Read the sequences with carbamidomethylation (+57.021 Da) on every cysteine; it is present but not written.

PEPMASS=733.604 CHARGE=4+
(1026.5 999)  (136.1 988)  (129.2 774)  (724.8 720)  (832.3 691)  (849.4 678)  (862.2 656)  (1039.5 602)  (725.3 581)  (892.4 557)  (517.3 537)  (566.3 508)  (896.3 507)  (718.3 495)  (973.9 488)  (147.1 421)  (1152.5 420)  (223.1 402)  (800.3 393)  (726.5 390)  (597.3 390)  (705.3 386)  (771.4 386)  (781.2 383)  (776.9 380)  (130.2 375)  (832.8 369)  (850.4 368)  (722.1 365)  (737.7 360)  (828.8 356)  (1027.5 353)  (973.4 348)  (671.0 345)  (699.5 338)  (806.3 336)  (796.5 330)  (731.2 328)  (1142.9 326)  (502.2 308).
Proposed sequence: KLENYGFVQYRPTGEYHMNSPAMAK
Confidence in the match: 90%
Chemical formula: C131H195N35O38S2 | Explained intensity: 27% | Protein match: glutamate synthase (ferredoxin) (Tery_0466, Q119A1) | Residues: 804-828
Peak annotations: y1 147.1, y5 517.3, y7 718.3, y8 849.4, y20^2 1142.9, b6 705.3, b16^2 973.9, b19^3 776.9, Y immonium 136.1, y8+i 850.4

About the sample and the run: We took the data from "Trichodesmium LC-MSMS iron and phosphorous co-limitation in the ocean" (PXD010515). Organism of origin: Trichodesmium erythraeum IMS101. The sample: strain: IMS101. Proteins were cut into peptides with trypsin. Measurements were performed with Orbitrap Fusion as the instrument. Fragment tolerance: 0.5 m/z.